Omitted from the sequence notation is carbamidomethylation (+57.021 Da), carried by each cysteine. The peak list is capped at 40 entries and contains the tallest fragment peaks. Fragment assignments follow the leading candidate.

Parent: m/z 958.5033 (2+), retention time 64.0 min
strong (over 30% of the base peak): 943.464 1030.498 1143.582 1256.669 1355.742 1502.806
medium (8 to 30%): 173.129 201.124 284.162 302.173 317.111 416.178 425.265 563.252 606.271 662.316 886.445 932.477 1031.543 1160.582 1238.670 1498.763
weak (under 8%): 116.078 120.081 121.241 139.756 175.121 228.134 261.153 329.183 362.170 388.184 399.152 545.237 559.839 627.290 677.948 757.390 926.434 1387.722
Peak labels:
  261.153 y2
  606.271 y5
  932.477 y8
  1031.543 y9
  1160.582 y10
  1387.722 y12
  201.124 b2
  302.173 b3
  1498.763 y13-17
  284.162 b3-18
  173.129 a2
Candidates:
1. TVTVQNLEVVQVDTENK: high, 99%
Mods: none; Chemical formula: C81H138N22O31; Calculated monoisotopic mass: 1914.9898 Da; Precursor mass error: +1.2 ppm; Taxon: Staphylococcus aureus; Peptide ends: one end was not made by the enzyme; Order taken from the database: T1-V2, V4-Q5, N6-L7, V10-V12, D13-E15, N16-K17

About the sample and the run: Source organism: Staphylococcus aureus. Enzyme used for proteolysis: trypsin. Analysis was carried out on Orbitrap Fusion Lumos.